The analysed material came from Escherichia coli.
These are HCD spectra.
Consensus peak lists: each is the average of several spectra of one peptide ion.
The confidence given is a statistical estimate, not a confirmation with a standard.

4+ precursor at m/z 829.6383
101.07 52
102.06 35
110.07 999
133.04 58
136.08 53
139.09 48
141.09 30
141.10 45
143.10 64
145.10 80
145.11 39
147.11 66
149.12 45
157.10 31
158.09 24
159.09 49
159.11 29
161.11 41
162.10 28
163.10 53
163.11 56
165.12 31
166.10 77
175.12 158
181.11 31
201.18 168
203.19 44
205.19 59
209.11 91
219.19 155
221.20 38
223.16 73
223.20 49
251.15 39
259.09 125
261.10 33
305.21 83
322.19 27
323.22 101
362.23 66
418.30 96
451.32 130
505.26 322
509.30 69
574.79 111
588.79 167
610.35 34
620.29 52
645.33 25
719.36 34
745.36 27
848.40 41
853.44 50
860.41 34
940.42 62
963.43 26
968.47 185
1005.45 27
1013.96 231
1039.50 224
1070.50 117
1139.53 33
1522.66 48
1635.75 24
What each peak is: 175.12 y1+ +R, 505.26 y4+ +GC[Carbamidomethyl]I, 620.29 y5+ +N[Deamidated], 719.36 y6+ +V, 848.40 y7+ +E, 963.43 y8+ +D, 745.36 y12++, 860.41 y14++ +TE, 940.42 y15++ +C[Carbamidomethyl], 1013.96 y16++ +F, 1070.50 y17++ +I, 362.23 b1+ +[iTRAQ8plex]-G, 509.30 b2+ +F, 610.35 b3+ +T, 853.44 b5+ +QD, 968.47 b6+ +D, 1039.50 b7+ +A, 588.79 b8++ +H, 645.33 b9++ +I, 158.09 y1-NH3+, 1005.45 y16-NH3++, 181.11 AH-CO internal, 209.11 AH internal, 223.16 HI-CO internal, 251.15 HI internal, 259.09 EE internal, 322.19 AHI internal, 101.07 imm(Q), 102.06 imm(E), 110.07 imm(H), 133.04 imm(C(cam)), 305.21 whole tag
Likeliest peptide: [iTRAQ8plex]-GFTQDDAHIFC[Carbamidomethyl]TEEQIRDEVN[Deamidated]GC[Carbamidomethyl]IR (confidence 99%)
Mods: an iTRAQ 8-plex tag on the N-terminus, carbamidomethylation on C11, deamidation on N21 and carbamidomethylation on C23
Molecular formula: C132[13C]7H215N40[15N]O49S2
Explained intensity: 65%
Backbone bonds with an ion: 17 of 24
Source protein: Threonine--tRNA ligase (thrS, P0A8M3)
Protein's organism: Escherichia coli